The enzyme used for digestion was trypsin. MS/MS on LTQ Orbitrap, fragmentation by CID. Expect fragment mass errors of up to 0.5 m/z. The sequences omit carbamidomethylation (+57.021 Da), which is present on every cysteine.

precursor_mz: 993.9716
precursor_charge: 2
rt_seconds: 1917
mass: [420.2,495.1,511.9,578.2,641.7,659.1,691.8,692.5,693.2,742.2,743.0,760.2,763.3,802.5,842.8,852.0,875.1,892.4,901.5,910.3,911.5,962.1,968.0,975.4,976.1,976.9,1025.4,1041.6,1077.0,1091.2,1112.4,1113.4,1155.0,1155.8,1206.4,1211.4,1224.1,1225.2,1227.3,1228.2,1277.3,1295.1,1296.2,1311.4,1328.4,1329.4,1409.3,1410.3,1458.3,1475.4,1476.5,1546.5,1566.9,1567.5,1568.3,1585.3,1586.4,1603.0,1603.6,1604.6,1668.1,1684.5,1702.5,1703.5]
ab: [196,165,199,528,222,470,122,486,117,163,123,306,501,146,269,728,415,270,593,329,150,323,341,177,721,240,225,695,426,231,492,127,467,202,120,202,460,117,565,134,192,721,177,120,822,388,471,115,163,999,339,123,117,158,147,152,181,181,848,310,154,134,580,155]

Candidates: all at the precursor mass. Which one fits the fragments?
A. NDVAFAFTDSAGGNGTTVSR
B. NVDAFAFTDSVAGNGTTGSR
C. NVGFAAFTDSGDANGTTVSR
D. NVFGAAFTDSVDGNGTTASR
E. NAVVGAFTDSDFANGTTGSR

NAVVGAFTDSDFANGTTGSR, labeled E.

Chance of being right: 0.99
Ion assignments: 1475.4 (y14) | 1603.6 (y16) | 1328.4 (y13) | 852.0 (y17^2) | 1295.1 (b13) | 901.5 (y18^2) | 1702.5 (y17) | 1227.3 (y12) | 578.2 (y6) | 763.3 (y8) | 1112.4 (y11) | 1409.3 (b14) | 659.1 (b7) | 1224.1 (b12) | 1077.0 (b11) | 875.1 (b9) | 1329.4 (y13 M+1) | 1476.5 (y14 M+1) | 910.3 (y9) | 962.1 (b10) | 1604.6 (y16 M+1) | 760.2 (b8) | 892.4 (y18-H2O^2 or y9-H2O) | 842.8 (y17-H2O^2) | 1025.4 (y10) | 511.9 (b6) | 420.2 (y4) | 1277.3 (b13-H2O) | 1586.4 (y16-NH3) | 1296.2 (b13 M+1) | 495.1 (b6-NH3) | 742.2 (b8-H2O) | 1458.3 (y14-NH3) | 1567.5 (b16) | 1703.5 (y17 M+1) | 911.5 (y9 M+1) | 802.5 (y16^2) | 1684.5 (y17-H2O) | 1228.2 (y12 M+1) | 1113.4 (y11 M+1) | 1546.5 (y15) | 1311.4 (y13-NH3) | 1206.4 (b12-H2O) | 1225.2 (b12 M+1) | 1410.3 (b14 M+1)